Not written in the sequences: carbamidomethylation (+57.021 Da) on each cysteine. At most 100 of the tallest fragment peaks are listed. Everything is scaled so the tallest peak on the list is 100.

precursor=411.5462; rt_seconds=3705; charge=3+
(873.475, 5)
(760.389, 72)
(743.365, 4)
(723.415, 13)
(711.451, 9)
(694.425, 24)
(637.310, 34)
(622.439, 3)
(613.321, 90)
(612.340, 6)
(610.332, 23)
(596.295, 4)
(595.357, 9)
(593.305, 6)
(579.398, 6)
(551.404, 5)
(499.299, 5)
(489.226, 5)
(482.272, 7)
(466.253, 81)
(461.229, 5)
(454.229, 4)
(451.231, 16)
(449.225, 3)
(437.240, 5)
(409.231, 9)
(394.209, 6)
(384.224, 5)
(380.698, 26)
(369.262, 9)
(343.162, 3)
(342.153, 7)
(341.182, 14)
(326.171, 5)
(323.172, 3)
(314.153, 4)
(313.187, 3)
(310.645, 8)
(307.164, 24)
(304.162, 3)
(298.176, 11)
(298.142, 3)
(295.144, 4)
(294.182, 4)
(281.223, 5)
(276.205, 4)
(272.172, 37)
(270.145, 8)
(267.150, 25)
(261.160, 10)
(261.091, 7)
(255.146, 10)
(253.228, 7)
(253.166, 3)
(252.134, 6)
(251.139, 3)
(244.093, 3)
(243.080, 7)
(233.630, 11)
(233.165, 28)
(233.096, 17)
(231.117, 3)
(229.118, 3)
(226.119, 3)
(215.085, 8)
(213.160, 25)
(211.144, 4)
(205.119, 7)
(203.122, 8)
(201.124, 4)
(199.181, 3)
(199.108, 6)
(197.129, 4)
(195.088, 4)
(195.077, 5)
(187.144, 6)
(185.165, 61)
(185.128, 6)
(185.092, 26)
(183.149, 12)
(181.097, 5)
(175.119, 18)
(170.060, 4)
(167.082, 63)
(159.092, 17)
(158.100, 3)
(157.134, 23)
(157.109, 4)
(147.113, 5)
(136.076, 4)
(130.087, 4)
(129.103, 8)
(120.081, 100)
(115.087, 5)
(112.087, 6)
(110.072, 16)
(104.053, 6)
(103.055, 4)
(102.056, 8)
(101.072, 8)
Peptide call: EMVIFFGHPR (prob. 99%)
Elemental formula: C58H85N15O13S | Theoretical neutral mass: 1231.6172 Da | Precursor error: -0.3 ppm | Matched intensity: 58% | Bond coverage: 8 of 9 | Precursor neutral mass: 1231.617 Da
Matched peaks: 102.056 -> a1; 104.053 -> imm M; 110.072 -> imm H; 112.087 -> imm R-NH3; 120.081 -> imm F; 157.109 -> y1-H2O; 175.119 -> y1; 185.165 -> int(VI-CO); 195.088 -> int(GH); 203.122 -> int(MV-CO); 205.119 -> y3++; 213.160 -> int(VI); 231.117 -> int(MV); 233.096 -> a2; 233.165 -> int(IF-CO); 233.630 -> y4++; 243.080 -> b2-H2O; 255.146 -> y2-NH3; 261.091 -> b2; 261.160 -> int(IF); 267.150 -> int(FF-CO); 272.172 -> y2; 295.144 -> int(FF); 307.164 -> y5++; 380.698 -> y6++; 409.231 -> y3; 437.240 -> y7++; 449.225 -> y4-NH3; 466.253 -> y4; 489.226 -> int(FFGH); 596.295 -> y5-NH3; 613.321 -> y5; 743.365 -> y6-NH3; 760.389 -> y6; 873.475 -> y7

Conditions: Sample origin: Homo sapiens. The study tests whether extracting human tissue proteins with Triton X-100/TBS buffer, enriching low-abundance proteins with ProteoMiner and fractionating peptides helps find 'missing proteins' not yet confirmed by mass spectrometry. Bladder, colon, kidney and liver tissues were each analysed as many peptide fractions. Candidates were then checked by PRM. Sample conditions: material: bladder tissue; method: LC-MS/MS, Q Exactive HF. The digestion used trypsin. For these spectra the fragmentation method was HCD.